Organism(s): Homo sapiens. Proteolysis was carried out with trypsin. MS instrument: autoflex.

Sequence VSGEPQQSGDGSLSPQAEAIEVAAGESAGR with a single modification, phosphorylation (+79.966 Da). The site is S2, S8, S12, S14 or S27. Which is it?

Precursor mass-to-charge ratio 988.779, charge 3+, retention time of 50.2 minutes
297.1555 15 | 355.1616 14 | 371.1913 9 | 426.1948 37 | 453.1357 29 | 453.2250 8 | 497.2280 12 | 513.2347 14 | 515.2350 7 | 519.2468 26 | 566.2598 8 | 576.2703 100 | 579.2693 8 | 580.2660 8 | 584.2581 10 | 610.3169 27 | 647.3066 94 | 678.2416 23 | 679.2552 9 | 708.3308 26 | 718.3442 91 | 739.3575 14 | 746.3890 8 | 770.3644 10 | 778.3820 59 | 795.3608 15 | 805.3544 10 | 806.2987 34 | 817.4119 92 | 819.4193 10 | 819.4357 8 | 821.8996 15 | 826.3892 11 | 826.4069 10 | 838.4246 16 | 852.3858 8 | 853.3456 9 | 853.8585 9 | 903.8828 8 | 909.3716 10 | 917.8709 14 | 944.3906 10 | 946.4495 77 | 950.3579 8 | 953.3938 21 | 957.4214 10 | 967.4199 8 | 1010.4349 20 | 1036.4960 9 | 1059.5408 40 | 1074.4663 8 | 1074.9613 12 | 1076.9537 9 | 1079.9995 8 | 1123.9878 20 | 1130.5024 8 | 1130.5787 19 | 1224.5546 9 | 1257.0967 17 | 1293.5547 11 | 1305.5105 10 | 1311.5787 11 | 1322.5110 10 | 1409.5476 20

The residue carrying it is S2: VS[Phospho]GEPQQSGDGSLSPQAEAIEVAAGESAGR. Supporting ion data: b_4 at 453.1357, b_6 at 678.2416 and b_7 at 806.2987. Fit: S2, not S8. Compatible with b_4 at 453.1357, b_6 at 678.2416 and b_7 at 806.2987: S2. Not compatible: S12. Take b_4 at 453.1357, b_6 at 678.2416 and b_7 at 806.2987: this evidence fits S2 and not S14.

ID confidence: secure
Peak annotations:
297.1555: PQA internal
355.1616: b_4-H3PO4
371.1913: EVAA internal
426.1948: PQAE internal
453.1357: b_4
519.2468: y_5
576.2703: y_6
580.2660: b_6-H3PO4
610.3169: PQAEAI internal
647.3066: y_7
678.2416: b_6
708.3308: b_7-H3PO4
718.3442: y_8
778.3820: y_16++
795.3608: b_8-H3PO4
806.2987: b_7
817.4119: y_9
821.8996: y_17++
852.3858: b_9-H3PO4
946.4495: y_10
950.3579: b_9
967.4199: b_10-H3PO4
1036.4960: y_22++
1059.5408: y_11
1079.9995: y_23++
1130.5787: y_12
1224.5546: b_13-H3PO4
1305.5105: b_13-NH3
1311.5787: b_14-H3PO4
1322.5110: b_13
1409.5476: b_14